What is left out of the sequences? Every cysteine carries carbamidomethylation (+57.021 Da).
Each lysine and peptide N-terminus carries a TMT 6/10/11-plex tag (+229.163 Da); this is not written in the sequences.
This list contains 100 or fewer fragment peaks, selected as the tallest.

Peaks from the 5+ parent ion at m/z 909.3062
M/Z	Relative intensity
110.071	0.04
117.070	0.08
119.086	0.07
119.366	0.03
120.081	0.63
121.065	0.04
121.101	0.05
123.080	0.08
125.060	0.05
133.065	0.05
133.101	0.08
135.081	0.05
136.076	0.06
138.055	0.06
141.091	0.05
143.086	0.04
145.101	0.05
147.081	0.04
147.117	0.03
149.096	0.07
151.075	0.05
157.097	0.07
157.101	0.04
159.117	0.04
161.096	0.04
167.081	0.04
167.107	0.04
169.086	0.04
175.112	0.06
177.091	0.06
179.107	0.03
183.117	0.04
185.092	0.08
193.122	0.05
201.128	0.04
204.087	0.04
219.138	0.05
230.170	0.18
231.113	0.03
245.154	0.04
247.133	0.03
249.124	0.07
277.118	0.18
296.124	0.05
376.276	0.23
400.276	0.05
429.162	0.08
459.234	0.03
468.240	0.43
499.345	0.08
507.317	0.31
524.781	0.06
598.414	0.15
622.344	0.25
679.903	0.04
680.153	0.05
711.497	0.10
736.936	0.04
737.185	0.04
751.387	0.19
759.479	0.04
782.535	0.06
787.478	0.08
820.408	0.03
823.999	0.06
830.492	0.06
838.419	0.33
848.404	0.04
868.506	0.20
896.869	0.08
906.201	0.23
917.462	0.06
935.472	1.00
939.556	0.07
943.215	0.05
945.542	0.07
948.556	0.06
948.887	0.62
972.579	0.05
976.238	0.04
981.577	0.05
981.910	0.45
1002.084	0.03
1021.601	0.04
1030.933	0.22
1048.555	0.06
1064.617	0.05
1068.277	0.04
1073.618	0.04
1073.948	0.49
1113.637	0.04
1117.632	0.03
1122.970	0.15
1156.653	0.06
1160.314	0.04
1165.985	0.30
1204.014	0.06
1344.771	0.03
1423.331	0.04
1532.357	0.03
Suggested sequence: no confident match

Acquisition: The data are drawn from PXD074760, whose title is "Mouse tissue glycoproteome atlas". The sample was obtained from Mus musculus. Conditions of this sample: strain: C57BL/6N; material: small intestine; extract: glycopeptide enriched (ZIC-HILIC); sex: 5 male and 5 female mice plus pooled reference in one TMT set. The enzyme used for digestion was trypsin. Spectra were recorded on Orbitrap Exploris 240 using HCD fragmentation.